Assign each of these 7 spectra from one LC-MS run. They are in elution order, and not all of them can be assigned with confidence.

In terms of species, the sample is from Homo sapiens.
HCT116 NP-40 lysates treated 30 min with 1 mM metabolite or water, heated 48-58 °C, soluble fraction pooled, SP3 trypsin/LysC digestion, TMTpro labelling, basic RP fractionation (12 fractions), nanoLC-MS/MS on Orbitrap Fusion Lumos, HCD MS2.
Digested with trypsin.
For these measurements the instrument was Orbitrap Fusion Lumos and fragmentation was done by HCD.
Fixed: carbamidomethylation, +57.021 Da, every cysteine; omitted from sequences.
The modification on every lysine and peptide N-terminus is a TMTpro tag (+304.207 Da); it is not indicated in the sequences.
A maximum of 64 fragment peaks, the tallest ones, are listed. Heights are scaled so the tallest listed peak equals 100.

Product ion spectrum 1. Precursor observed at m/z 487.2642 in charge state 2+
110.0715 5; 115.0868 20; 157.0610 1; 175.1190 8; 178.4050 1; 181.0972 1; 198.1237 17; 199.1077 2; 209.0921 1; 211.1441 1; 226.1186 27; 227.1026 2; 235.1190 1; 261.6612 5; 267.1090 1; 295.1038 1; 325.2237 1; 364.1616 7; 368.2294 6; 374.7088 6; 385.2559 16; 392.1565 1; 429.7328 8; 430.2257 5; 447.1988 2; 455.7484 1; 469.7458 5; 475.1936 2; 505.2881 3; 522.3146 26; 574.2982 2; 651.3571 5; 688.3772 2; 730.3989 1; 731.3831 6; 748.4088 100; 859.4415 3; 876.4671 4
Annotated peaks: none
Best candidate: none found

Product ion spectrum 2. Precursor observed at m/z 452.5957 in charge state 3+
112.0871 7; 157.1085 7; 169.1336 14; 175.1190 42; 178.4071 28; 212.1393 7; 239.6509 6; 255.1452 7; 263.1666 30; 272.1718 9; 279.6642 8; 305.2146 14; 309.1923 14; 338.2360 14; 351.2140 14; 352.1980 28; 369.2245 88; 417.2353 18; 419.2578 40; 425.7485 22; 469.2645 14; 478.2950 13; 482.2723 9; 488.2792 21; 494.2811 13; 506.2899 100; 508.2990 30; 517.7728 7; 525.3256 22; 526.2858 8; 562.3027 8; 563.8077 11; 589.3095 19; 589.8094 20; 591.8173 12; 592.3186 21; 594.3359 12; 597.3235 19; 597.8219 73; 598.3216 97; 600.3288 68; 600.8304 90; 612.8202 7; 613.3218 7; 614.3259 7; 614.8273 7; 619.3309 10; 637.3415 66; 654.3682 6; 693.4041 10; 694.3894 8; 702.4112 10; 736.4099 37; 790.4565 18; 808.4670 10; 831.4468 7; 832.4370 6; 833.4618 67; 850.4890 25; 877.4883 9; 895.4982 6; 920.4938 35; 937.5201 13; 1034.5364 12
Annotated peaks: 112.0871 R-NH3 immonium; 157.1085 y1-H2O+; 175.1190 y1+; 255.1452 y2-NH3+; 263.1666 y4++; 272.1718 y2+; 305.2146 intact tag; 351.2140 y3-H2O+; 352.1980 y3-NH3+; 369.2245 y3+; 417.2353 y7-NH3++; 419.2578 b1+; 425.7485 y7++; 469.2645 y8++; 478.2950 a2+; 482.2723 internal PVER; 488.2792 b2-H2O+; 494.2811 b6++; 506.2899 b2+; 508.2990 y4-NH3+; 525.3256 y4+; 637.3415 y5-NH3+; 654.3682 y5+; 702.4112 b4+; 736.4099 y6-NH3+; 831.4468 b5+; 833.4618 y7-NH3+; 850.4890 y7+; 920.4938 y8-NH3+; 937.5201 y8+
Best candidate: NSPVERPPR
How sure: 0.99
Next best: none
Share of listed intensity explained: 55% | Protein match: Ubiquitin carboxyl-terminal hydrolase 19 (USP19, O94966)

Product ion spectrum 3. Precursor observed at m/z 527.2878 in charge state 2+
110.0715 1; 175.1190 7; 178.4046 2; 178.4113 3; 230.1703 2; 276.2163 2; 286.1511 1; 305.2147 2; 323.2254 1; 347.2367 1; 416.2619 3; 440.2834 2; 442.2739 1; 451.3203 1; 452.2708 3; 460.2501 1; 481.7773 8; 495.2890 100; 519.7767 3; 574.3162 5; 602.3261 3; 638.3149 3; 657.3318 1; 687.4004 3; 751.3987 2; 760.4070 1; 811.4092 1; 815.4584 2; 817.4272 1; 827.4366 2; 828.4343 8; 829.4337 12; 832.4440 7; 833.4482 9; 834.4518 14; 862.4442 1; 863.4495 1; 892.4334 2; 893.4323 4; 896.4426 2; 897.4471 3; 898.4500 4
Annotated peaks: 175.1190 y1+; 305.2147 intact tag; 416.2619 y4+; 495.2890 a2+; 574.3162 b3-CH4SO+; 602.3261 y6+; 638.3149 b3+; 815.4584 b6-CH4SO+
Best candidate: M(+15.99)ADAGIR
How sure: 0.25
Next best: M(+15.99)GEAVAR (confidence 0.10); something else (confidence 0.65)
Another sequence also explains some of the peaks.

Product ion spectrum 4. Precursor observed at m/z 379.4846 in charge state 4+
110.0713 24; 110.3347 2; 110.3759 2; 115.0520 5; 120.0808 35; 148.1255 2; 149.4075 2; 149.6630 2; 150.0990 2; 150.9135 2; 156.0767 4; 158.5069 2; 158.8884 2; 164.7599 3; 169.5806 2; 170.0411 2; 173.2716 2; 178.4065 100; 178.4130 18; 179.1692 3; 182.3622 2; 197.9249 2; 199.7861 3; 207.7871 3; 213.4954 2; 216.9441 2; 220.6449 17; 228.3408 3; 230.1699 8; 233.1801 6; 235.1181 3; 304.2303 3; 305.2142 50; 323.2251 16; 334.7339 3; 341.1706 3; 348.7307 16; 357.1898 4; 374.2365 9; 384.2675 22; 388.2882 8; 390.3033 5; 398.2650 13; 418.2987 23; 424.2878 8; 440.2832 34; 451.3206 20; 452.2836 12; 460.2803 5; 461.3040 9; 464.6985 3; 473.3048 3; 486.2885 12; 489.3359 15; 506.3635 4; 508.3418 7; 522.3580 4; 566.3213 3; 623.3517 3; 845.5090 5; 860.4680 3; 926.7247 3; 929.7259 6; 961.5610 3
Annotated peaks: none
Best candidate: no reliable match

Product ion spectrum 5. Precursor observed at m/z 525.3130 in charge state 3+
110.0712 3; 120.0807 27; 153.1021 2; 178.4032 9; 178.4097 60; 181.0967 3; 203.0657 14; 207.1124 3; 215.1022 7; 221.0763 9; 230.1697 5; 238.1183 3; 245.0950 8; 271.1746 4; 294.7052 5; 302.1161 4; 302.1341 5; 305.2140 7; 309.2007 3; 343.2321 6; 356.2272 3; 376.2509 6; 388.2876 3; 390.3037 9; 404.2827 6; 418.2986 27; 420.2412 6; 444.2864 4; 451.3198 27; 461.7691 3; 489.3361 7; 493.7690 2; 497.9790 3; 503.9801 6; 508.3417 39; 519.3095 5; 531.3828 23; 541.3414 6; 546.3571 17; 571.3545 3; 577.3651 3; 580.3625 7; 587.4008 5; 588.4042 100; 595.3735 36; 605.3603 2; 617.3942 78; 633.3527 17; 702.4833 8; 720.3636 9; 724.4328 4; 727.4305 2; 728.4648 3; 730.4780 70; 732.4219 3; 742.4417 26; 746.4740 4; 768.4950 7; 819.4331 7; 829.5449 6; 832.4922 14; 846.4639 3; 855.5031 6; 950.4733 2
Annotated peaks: none
Best candidate: no confident match

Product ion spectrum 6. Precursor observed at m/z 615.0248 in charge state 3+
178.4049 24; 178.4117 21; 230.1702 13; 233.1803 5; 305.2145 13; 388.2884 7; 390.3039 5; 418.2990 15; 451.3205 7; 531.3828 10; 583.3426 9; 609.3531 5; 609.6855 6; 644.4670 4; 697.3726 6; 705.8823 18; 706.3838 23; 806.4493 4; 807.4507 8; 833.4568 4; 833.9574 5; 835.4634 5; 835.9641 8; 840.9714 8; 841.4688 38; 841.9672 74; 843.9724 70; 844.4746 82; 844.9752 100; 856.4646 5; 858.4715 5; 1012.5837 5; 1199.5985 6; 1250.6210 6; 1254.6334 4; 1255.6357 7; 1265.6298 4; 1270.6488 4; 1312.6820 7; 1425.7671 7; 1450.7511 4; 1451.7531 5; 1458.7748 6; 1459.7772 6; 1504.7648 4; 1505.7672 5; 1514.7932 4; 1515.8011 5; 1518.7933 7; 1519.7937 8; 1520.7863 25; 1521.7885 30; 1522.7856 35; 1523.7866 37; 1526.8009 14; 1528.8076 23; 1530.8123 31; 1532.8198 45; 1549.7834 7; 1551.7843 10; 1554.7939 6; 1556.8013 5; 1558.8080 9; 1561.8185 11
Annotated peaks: none
Best candidate: none found

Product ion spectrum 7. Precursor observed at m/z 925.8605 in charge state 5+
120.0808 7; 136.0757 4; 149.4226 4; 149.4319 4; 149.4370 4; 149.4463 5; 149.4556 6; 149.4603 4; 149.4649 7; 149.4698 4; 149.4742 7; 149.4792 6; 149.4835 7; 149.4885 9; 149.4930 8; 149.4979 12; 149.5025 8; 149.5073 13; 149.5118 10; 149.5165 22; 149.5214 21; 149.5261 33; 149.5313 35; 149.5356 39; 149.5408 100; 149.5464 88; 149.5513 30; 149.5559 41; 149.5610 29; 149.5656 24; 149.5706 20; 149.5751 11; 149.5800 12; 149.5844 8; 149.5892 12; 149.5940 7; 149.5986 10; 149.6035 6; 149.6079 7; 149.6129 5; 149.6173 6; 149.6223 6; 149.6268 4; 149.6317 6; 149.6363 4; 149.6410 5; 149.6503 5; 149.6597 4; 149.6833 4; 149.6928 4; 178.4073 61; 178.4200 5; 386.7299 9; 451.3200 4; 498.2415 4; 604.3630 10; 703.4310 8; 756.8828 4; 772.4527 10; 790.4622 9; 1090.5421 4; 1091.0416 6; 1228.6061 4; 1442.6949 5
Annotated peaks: none
Best candidate: unassigned